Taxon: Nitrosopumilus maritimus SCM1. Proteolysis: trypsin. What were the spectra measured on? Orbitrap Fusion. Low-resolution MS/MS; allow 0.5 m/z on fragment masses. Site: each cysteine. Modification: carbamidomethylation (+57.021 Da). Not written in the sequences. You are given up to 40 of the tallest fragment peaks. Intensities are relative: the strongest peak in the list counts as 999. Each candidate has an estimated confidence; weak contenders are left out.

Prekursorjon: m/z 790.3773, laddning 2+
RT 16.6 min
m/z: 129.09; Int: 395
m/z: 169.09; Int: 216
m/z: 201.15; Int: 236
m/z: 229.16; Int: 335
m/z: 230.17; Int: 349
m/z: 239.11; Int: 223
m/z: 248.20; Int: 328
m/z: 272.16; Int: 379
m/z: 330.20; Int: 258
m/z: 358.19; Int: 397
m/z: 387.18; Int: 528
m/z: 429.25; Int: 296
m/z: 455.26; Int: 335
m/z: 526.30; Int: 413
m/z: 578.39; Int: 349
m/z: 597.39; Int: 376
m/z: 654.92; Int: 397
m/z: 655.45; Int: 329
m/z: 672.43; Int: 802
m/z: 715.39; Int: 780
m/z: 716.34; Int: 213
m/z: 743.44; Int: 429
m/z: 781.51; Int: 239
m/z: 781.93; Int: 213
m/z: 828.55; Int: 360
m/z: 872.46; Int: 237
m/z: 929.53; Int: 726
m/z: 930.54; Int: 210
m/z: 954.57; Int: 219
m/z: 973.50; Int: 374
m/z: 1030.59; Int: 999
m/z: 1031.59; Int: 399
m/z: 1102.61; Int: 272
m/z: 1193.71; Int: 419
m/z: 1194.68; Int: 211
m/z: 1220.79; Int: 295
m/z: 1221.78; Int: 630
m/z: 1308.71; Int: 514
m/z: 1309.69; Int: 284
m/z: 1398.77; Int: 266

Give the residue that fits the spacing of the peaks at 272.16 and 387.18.
Taking the difference yields 115.02, in agreement with aspartate (D), residue mass 115.03.

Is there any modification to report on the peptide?
No, none to report.

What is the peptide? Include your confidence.
DGVDYTTIHCGITK [99%]

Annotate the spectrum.
248.20 is y2, 578.39 is y5, 715.39 is y6, 828.55 is y7, 929.53 is y8, 1030.59 is y9, 1193.71 is y10, 597.39 is y10²⁺, 1308.71 is y11, 654.92 is y11²⁺, 272.16 is b3, 387.18 is b4, 129.09 is y1-H2O, 230.17 is y2-H2O, 781.51 is prec-H2O²⁺, 716.34 is y6 isotope, 930.54 is y8 isotope, 1031.59 is y9 isotope, 1194.68 is y10 isotope, 1309.69 is y11 isotope

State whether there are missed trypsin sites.
No missed sites.